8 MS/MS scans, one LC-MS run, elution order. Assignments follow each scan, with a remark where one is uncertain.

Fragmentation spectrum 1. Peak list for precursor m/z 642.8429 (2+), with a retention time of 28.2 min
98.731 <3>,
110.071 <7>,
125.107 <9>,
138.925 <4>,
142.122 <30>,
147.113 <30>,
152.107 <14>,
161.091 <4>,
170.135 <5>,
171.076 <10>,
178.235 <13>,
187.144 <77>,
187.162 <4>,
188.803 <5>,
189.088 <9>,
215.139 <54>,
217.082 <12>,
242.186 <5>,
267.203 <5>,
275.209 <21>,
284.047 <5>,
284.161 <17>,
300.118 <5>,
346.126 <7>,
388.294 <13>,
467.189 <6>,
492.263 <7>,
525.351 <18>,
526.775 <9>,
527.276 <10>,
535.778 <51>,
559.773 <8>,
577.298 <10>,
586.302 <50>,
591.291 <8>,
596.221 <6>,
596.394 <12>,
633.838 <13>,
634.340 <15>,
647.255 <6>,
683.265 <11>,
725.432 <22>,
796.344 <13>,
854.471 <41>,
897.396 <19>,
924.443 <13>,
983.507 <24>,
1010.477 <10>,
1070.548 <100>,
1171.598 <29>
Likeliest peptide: LTSEEEAHLKK [confident]
Molecular formula: C55H93N15O20
Error: -0.7 ppm
Share of listed intensity explained: 81%
Termini: one end was not made by the enzyme
Residues whose order the peaks leave open: none
Peaks accounted for: 110.071 -> Imm-H, 147.113 -> y1, 161.091 -> internal TS-CO, 171.076 -> internal TS-H2O, 187.144 -> a2, 189.088 -> internal TS, 215.139 -> b2, 217.082 -> internal SE, 242.186 -> internal LK, 275.209 -> y2, 284.161 -> b3-H2O, 346.126 -> internal SEE, 388.294 -> y3, 467.189 -> internal EEAH, 492.263 -> y8++, 525.351 -> y4, 526.775 -> y9-H2O++, 527.276 -> y9-H2O++ isotope, 535.778 -> y9++, 577.298 -> y10-H2O++, 586.302 -> y10++, 596.394 -> y5, 633.838 -> precursor-H2O++, 634.340 -> precursor-H2O++ isotope, 725.432 -> y6, 854.471 -> y7, 897.396 -> b8, 983.507 -> y8, 1010.477 -> b9, 1070.548 -> y9, 1171.598 -> y10

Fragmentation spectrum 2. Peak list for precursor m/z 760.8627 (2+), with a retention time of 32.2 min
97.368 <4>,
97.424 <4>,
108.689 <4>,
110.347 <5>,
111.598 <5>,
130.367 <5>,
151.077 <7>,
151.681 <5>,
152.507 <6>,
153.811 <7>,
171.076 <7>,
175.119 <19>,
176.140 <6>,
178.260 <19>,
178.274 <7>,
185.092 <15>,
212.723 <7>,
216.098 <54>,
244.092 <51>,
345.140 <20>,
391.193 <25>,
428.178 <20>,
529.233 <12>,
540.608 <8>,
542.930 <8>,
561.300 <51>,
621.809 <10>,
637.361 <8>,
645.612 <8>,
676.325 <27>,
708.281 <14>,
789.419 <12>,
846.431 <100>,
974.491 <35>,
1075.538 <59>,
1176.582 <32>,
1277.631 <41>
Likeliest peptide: NETTTQGLDDLASR [confident]
Molecular formula: C60H101N19O27
Error: -0.4 ppm
Share of listed intensity explained: 70%
Termini: one end was not made by the enzyme
Residues whose order the peaks leave open: N1-E2, G7-L8, D10-S13
Peaks accounted for: 175.119 -> y1, 216.098 -> a2, 244.092 -> b2, 345.140 -> b3, 428.178 -> b4-H2O, 561.300 -> y5, 676.325 -> y6, 846.431 -> y8, 974.491 -> y9, 1075.538 -> y10, 1176.582 -> y11, 1277.631 -> y12

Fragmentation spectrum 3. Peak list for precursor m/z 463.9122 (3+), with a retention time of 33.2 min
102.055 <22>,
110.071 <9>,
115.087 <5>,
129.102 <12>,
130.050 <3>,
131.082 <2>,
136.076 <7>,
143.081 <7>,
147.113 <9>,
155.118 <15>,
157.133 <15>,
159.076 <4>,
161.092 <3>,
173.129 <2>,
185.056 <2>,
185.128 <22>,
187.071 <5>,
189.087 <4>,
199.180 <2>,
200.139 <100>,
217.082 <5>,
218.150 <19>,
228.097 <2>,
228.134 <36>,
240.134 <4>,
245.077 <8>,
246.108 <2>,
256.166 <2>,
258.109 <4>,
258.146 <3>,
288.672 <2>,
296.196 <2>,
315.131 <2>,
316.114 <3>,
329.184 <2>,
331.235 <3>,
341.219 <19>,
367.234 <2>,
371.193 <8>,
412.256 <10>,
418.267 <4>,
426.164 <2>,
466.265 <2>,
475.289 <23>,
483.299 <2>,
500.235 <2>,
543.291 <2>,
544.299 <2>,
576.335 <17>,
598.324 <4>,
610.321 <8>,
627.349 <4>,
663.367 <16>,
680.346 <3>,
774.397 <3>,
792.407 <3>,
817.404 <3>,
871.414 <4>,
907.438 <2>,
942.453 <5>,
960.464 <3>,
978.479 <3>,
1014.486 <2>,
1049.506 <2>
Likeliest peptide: [+57.0215]-GILAADESTGSIAK [leaning]
Peaks accounted for: 102.055 -> Imm-E, 115.087 -> internal AA-CO, 129.102 -> y1-H2O, 131.082 -> internal TG-CO, 143.081 -> internal AA, 147.113 -> y1, 157.133 -> internal LA-CO, 159.076 -> internal TG, 161.092 -> internal ST-CO, 185.128 -> internal LA, 187.071 -> internal AD, 189.087 -> internal ST, 200.139 -> a2, 217.082 -> internal ES, 218.150 -> y2, 228.097 -> internal STG-H2O, 228.134 -> b2, 240.134 -> internal GSI-H2O, 245.077 -> internal DE, 246.108 -> internal STG, 256.166 -> internal LAA, 258.109 -> internal AAD, 258.146 -> internal GSI, 288.672 -> y6++, 316.114 -> internal ADE, 329.184 -> internal GSIA, 331.235 -> y3, 341.219 -> b3, 371.193 -> internal LAAD, 412.256 -> b4, 418.267 -> y4, 475.289 -> y5, 483.299 -> b5, 576.335 -> y6, 598.324 -> b6, 663.367 -> y7, 774.397 -> y8-H2O, 792.407 -> y8, 907.438 -> y9, 960.464 -> y10-H2O, 978.479 -> y10, 1049.506 -> y11

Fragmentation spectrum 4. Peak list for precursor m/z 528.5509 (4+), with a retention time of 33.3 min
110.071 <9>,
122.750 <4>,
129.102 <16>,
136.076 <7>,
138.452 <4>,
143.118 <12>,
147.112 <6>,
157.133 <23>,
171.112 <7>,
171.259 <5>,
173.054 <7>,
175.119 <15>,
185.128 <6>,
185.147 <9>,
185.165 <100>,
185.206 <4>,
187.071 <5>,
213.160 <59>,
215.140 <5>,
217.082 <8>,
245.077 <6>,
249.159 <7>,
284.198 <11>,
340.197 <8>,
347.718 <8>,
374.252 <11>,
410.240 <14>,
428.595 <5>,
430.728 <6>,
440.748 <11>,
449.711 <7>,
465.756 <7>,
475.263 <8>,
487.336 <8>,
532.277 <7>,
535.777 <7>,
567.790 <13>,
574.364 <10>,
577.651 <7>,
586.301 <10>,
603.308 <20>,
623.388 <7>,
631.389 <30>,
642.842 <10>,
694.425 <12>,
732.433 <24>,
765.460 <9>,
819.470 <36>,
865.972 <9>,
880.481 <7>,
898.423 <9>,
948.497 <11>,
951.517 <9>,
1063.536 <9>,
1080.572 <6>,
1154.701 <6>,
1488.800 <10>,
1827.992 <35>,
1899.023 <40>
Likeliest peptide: IVAPGK[+57.0215]GILAADESTGSIAKR [leaning]
Peaks accounted for: 143.118 -> internal VA-CO, 157.133 -> internal LA-CO, 171.112 -> internal VA, 175.119 -> y1, 185.128 -> internal LA, 185.165 -> a2, 187.071 -> internal AD, 213.160 -> b2, 217.082 -> internal ES, 245.077 -> internal DE, 284.198 -> b3, 340.197 -> internal PGK[+57.0215], 374.252 -> y3, 410.240 -> y8++, 465.756 -> y9-H2O++, 487.336 -> y4, 532.277 -> y10++, 567.790 -> y11++, 574.364 -> y5, 577.651 -> y17+++, 603.308 -> y12++, 623.388 -> b6, 631.389 -> y6, 732.433 -> y7, 819.470 -> y8, 865.972 -> y17++, 948.497 -> y9, 1063.536 -> y10, 1488.800 -> y15, 1827.992 -> y18, 1899.023 -> y19

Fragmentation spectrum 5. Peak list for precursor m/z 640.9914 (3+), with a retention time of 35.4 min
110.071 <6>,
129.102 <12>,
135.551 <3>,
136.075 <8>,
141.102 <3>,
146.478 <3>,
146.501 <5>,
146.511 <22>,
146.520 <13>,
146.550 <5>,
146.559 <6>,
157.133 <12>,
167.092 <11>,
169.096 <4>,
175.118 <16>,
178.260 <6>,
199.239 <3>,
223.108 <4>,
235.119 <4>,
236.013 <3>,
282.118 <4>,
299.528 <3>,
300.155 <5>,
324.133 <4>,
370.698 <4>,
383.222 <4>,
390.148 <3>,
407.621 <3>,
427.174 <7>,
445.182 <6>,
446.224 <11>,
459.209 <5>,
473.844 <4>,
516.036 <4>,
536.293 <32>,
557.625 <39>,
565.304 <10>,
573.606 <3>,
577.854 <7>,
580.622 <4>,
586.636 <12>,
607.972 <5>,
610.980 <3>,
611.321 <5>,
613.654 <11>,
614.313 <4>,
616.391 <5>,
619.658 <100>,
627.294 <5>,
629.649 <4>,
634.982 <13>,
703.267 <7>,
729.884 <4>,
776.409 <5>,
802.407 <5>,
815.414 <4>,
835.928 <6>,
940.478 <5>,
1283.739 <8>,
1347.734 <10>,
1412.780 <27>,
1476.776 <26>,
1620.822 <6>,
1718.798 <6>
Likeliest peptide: YSH[+57.0215]EEIAM[+15.9949]ATVTALRR [doubtful] or [+57.0215]-YSHEEIAM[+15.9949]ATVTALRR [doubtful]
Peaks accounted for (top candidate): 110.071 -> Imm-H, 136.075 -> Imm-Y, 175.118 -> y1, 223.108 -> a2, 427.174 -> b3-H2O, 445.182 -> b3, 557.625 -> y14+++, 586.636 -> y15+++, 616.391 -> y5, 619.658 -> precursor-CH4SO+++, 634.982 -> precursor-H2O+++, 703.267 -> b5, 729.884 -> y13-H2O++, 835.928 -> y14++, 1283.739 -> y12-CH4SO, 1347.734 -> y12, 1412.780 -> y13-CH4SO, 1476.776 -> y13

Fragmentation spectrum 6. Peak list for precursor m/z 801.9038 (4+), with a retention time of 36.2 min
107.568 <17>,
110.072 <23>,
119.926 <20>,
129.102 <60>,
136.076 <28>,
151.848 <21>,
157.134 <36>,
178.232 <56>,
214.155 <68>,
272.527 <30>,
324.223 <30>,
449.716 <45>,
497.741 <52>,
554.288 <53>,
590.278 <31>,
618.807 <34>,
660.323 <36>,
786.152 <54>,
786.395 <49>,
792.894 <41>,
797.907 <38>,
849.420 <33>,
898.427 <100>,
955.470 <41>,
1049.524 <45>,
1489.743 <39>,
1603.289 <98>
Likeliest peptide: ALSDH[+57.0215]HIYLEGTLLKPNM[+15.9949]VTPGHAC[+57.0215]TQK [doubtful] or ALSDHH[+57.0215]IYLEGTLLKPNM[+15.9949]VTPGHAC[+57.0215]TQK [doubtful] or [+57.0215]-ALSDHHIYLEGTLLKPNM[+15.9949]VTPGHAC[+57.0215]TQK [doubtful]
Peaks accounted for (top candidate): 110.072 -> Imm-H, 129.102 -> y1-H2O, 136.076 -> Imm-Y, 157.134 -> a2, 449.716 -> y8++, 497.741 -> b8++, 554.288 -> b9++, 618.807 -> b10++, 792.894 -> y14++, 849.420 -> y15++, 898.427 -> y8, 1049.524 -> y19++, 1489.743 -> b13-H2O

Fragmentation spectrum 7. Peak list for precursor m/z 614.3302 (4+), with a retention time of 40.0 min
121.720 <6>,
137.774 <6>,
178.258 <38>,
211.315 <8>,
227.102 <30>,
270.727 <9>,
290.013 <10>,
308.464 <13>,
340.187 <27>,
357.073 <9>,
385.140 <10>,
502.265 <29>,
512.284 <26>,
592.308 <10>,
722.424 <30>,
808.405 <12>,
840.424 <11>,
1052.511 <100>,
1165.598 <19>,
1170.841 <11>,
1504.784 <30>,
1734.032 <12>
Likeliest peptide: QNGIVPIVEPEILPDGDHDLKR [fairly confident]
Molecular formula: C108H176N30O35
Error: +0.1 ppm
Share of listed intensity explained: 71%
Termini: one end was not made by the enzyme
Residues whose order the peaks leave open: Q1-V5, P6-I7, V8-E9, P10-I12, P14-D15, G16-R22
Peaks accounted for: 227.102 -> internal EP, 340.187 -> internal PEI, 502.265 -> y13+++, 512.284 -> b5, 592.308 -> b6-NH3, 722.424 -> b7, 808.405 -> y14-H2O++, 840.424 -> y7, 1052.511 -> y9, 1165.598 -> y10, 1504.784 -> y13

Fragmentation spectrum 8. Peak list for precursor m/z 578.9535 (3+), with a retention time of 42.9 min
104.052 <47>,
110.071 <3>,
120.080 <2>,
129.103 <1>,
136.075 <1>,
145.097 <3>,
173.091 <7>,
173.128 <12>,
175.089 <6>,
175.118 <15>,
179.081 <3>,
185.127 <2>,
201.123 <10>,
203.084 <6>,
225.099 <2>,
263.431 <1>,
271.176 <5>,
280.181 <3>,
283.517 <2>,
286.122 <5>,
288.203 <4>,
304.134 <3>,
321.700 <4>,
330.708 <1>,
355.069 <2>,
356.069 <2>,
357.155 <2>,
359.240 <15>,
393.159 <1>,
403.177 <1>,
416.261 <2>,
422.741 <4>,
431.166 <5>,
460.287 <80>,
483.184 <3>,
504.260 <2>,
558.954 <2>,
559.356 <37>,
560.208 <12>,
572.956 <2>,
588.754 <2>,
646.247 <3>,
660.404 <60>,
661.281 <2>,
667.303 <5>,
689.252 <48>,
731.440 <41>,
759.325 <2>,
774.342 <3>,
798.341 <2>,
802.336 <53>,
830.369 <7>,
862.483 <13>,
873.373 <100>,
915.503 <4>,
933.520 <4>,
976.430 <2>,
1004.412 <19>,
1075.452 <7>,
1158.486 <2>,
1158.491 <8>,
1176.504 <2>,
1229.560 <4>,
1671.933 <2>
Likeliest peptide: [+43.0058]-YSHEEIAMATVTALR [leaning]
Peaks accounted for: 104.052 -> Imm-M, 110.071 -> Imm-H, 136.075 -> Imm-Y, 145.097 -> internal AT-CO, 173.091 -> internal AT, 173.128 -> internal TV-CO, 175.089 -> internal AM-CO, 175.118 -> y1, 179.081 -> a1, 185.127 -> internal IA, 201.123 -> internal TV, 203.084 -> internal AM, 225.099 -> internal SH, 271.176 -> y2-NH3, 280.181 -> y5++, 286.122 -> internal MAT-H2O, 288.203 -> y2, 304.134 -> internal MAT, 321.700 -> y6-H2O++, 330.708 -> y6++, 359.240 -> y3, 403.177 -> a3, 422.741 -> y8-H2O++, 431.166 -> b3, 460.287 -> y4, 483.184 -> internal SHEE, 559.356 -> y5, 560.208 -> b4, 572.956 -> precursor-H2O+++, 588.754 -> b10++, 660.404 -> y6, 689.252 -> b5, 731.440 -> y7, 774.342 -> a6, 802.336 -> b6, 862.483 -> y8, 873.373 -> b7, 915.503 -> y9-H2O, 933.520 -> y9, 1004.412 -> b8, 1075.452 -> b9, 1158.491 -> b10-H2O, 1176.504 -> b10

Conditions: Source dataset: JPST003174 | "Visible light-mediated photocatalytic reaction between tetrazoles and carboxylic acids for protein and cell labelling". Recorded for this sample: material: aldolase protein. The protein sample was treated with trypsin for digestion. Fragmented using HCD.